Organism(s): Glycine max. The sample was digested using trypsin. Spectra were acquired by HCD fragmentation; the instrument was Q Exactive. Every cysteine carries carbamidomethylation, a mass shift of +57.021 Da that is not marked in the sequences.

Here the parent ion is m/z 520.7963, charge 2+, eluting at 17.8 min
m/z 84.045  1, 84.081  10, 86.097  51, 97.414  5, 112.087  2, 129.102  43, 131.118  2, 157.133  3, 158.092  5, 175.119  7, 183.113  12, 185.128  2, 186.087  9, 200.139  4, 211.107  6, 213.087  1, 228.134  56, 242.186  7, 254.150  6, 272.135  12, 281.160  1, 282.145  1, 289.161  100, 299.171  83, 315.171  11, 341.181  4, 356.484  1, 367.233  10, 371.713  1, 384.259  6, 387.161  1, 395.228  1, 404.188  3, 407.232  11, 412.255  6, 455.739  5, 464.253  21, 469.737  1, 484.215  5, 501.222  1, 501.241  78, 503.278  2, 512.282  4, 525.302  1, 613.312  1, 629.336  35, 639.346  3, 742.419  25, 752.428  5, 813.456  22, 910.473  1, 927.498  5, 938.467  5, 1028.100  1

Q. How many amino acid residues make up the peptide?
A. A total of 9 residues.

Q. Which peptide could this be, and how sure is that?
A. LNALKPDNR, 99%

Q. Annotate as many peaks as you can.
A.
175.119: y1
289.161: y2
404.188: y3
501.241: y4
629.336: y5
315.171: y5^2+
742.419: y6
371.713: y6^2+
813.456: y7
407.232: y7^2+
927.498: y8
464.253: y8^2+
228.134: b2
299.171: b3
412.255: b4
752.428: b7
158.092: y1-NH3
272.135: y2-NH3
387.161: y3-NH3
484.215: y4-NH3
910.473: y8-NH3
455.739: y8-NH3^2+
211.107: b2-NH3
281.160: b3-H2O
282.145: b3-NH3
395.228: b4-NH3
200.139: a2
384.259: a4
512.282: prec-NH3^2+
157.133: int(AL-CO)
185.128: int(AL)
186.087: int(NA)
213.087: int(PD)
242.186: int(LK)
341.181: int(KPD)
84.081: Imm-K-NH3
86.097: Imm-L/I
112.087: Imm-R-NH3